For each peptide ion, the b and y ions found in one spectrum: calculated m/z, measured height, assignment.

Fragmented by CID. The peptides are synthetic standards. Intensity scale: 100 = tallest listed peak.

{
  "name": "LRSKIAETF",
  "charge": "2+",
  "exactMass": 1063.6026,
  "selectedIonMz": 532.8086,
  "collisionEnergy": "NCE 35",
  "mz_array": [166.09,243.16,267.13,270.19,299.71,335.22,354.70,357.22,396.18,398.22,399.75,450.27,467.21,476.27,485.32,580.30,598.40,669.44,708.39,795.42,798.48,899.53],
  "intensity_array": [15,1,44,15,3,5,8,15,4,3,10,100,7,8,14,17,30,27,11,7,69,7],
  "label": ["y1","b4^2","y2","b2","b5^2","b6^2","y6^2","b3","y3","y7^2","b7^2","b8^2","y4","y8^2","b4","y5","b5","b6","y6","y7","b7","b8"]
}

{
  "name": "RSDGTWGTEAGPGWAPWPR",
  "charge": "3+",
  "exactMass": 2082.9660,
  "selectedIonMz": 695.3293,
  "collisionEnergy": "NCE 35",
  "mz_array": [244.14,259.12,272.17,278.16,313.67,352.16,359.17,406.71,416.19,431.20,435.22,458.25,483.75,495.72,512.26,517.24,531.24,547.78,555.30,559.75,608.27,612.30,626.34,636.78,662.83,691.34,703.32,729.82,760.34,765.34,784.38,812.42,813.87,834.90,861.38,863.41,869.44,906.91,955.43,964.44,966.49,990.43,1023.52,1061.46,1094.55,1118.49,1215.54,1223.60,1272.56,1458.64,1529.68,1668.79],
  "intensity_array": [1,1,15,8,2,1,2,3,1,2,1,3,50,6,25,5,12,11,70,29,7,3,67,14,24,1,4,49,4,100,5,16,9,3,4,3,7,33,5,4,37,8,19,13,6,28,1,1,2,1,4,1],
  "label": ["b2","b5^2","y2","y4^2","y5^2","b6^2","b3","y6^2","b4","b8^2","y7^2","y3","y8^2","b9^2","y9^2","b5","b10^2","y10^2","y4","b11^2","b12^2","y11^2","y5","b13^2","y12^2","y13^2","b6","b14^2","b7","b15^2","y14^2","y6","b16^2","y15^2","b8","y16^2","y7","b17^2","b18^2","y18^2","y8","b9","y9","b10","y10","b11","b12","y11","b13","b14","b15","y15"]
}

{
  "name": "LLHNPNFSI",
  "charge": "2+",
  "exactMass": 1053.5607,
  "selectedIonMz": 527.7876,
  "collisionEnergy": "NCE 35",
  "mz_array": [219.13,227.18,288.17,345.19,364.23,366.20,418.72,462.24,471.25,478.28,480.25,575.33,577.30,689.37,691.34,828.40,836.44,923.47,941.48],
  "intensity_array": [45,2,1,1,12,10,14,100,7,21,1,2,17,21,11,5,86,23,3],
  "label": ["y2","b2","b5^2","b6^2","b3","y3","b7^2","b8^2","y8^2","b4","y4","b5","y5","b6","y6","y7","b7","b8","y8"]
}

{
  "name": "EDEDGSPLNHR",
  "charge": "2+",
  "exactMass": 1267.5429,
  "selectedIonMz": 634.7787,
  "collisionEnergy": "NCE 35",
  "mz_array": [245.08,312.18,318.68,374.12,390.71,426.22,448.22,489.15,512.74,539.30,546.17,570.26,723.39,780.41,843.34,895.44,957.38,1024.48,1094.44],
  "intensity_array": [10,8,2,5,28,23,8,10,100,8,9,42,25,64,6,34,4,14,7],
  "label": ["b2","y2","y5^2","b3","y7^2","y3","y8^2","b4","y9^2","y4","b5","y10^2","y6","y7","b8","y8","b9","y9","b10"]
}

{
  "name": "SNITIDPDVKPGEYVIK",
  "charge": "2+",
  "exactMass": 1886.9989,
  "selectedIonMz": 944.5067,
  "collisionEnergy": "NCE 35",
  "mz_array": [315.17,359.27,416.21,467.27,516.81,522.33,529.30,542.29,574.32,619.32,622.85,644.33,651.37,680.36,683.85,708.39,736.90,741.38,765.38,787.43,805.45,814.91,843.97,856.40,871.45,933.54,955.47,1032.61,1083.57,1147.64,1180.62,1237.64,1244.69,1359.72,1366.68,1472.80,1529.75,1573.85,1628.82,1686.93,1741.90],
  "intensity_array": [3,1,8,1,2,6,5,1,1,1,20,15,1,4,1,2,6,1,2,20,34,4,8,4,2,13,6,33,2,3,1,1,100,32,3,6,1,4,5,1,3],
  "label": ["b3","y3","b4","y8^2","y9^2","y4","b5","b10^2","y10^2","b12^2","y11^2","b6","y5","y12^2","b13^2","y6","y13^2","b7","b14^2","y14^2","y7","b15^2","y15^2","b8","b16^2","y8","b9","y9","b10","y10","b11","b12","y11","y12","b13","y13","b14","y14","b15","y15","b16"]
}

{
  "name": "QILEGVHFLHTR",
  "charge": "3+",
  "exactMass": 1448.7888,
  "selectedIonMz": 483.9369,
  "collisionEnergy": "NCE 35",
  "mz_array": [175.12,207.12,242.15,263.66,276.17,337.19,355.23,389.22,405.72,413.23,455.26,462.75,483.77,519.29,526.31,548.29,604.83,638.35,640.37,661.37,673.38,777.43,810.44,909.51,924.49,966.53],
  "intensity_array": [1,2,5,1,6,7,1,1,40,13,8,1,30,1,16,58,100,2,1,2,21,1,2,1,1,1],
  "label": ["y1","y3^2","b2","y4^2","y2","y5^2","b3","b7^2","y6^2","y3","y7^2","b8^2","y8^2","b9^2","y4","y9^2","y10^2","b11^2","b6","y11^2","y5","b7","y6","y7","b8","y8"]
}

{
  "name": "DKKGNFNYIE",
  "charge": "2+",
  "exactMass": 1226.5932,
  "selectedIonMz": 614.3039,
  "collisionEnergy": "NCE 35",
  "mz_array": [244.13,261.14,272.15,345.68,372.22,402.70,424.21,429.25,484.24,538.25,540.78,543.29,556.79,685.32,690.36,799.36,804.40,856.38,967.46,984.48,1080.55,1112.57],
  "intensity_array": [6,21,1,1,5,2,5,4,22,6,77,12,100,3,26,1,29,5,56,21,17,1],
  "label": ["b2","y2","b5^2","b6^2","b3","b7^2","y3","b4","b8^2","y4","b9^2","b5","y9^2","y5","b6","y6","b7","y7","b8","y8","b9","y9"]
}

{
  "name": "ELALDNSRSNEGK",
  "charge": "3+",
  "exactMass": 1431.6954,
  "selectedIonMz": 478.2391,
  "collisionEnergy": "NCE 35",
  "mz_array": [147.11,167.09,204.13,224.11,243.13,267.63,314.17,333.18,345.68,389.20,427.26,446.22,447.22,450.23,503.73,534.25,542.28,550.77,560.27,595.79,615.29,643.80,652.33,656.33,690.35],
  "intensity_array": [1,1,1,1,1,1,1,1,1,3,1,11,1,1,100,2,1,1,27,22,1,1,1,1,1],
  "label": ["y1","y3^2","y2","y4^2","b2","y5^2","b3","y3","y6^2","y7^2","b4","y8^2","y4","b8^2","y9^2","y5","b5","b10^2","y10^2","y11^2","b11^2","b12^2","y12^2","b6","y6"]
}